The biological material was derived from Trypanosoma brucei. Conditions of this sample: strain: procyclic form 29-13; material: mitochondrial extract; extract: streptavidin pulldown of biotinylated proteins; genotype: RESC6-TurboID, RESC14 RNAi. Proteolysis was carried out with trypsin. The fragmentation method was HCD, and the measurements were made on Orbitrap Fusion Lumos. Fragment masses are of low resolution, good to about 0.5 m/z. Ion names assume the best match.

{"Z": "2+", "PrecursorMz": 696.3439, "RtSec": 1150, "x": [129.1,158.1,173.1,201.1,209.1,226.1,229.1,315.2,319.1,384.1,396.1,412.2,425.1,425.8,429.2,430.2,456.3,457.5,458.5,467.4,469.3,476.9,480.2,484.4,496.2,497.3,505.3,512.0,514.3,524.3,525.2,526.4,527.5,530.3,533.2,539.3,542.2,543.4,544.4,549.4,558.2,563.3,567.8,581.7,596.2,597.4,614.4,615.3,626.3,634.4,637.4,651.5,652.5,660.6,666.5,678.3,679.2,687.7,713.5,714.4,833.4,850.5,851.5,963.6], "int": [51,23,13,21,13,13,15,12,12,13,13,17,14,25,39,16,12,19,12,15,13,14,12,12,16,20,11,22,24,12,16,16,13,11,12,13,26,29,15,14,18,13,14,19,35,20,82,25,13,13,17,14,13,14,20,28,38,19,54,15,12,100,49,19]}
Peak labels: y3 +SGR 319.1; y4 +H 456.3; y5 +S 543.4; y6 +A 614.4; y7 +V 713.5; y8 +H 850.5; y9 +I 963.6; y10^2 +N 539.3; y11^2 +N 596.2; b2 +AE 201.1; b3 +N 315.2; b4 +N 429.2; b5 +I 542.2; b6 +H 679.2; b4-17 412.2; b5-18 524.3; b5-17 525.2; a2 173.1; a5 514.3; parent-18^2 687.7; b4 13C 430.2; y6 13C 615.3; y7 13C 714.4; y8 13C 851.5
Peptide candidates:
  AENNIHVASHSGR - 99%
Calculated monoisotopic mass: 1390.6702 Da | Bonds covered: 9 of 12 | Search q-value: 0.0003 | Order not shown by the fragments: A1-E2, S11-R13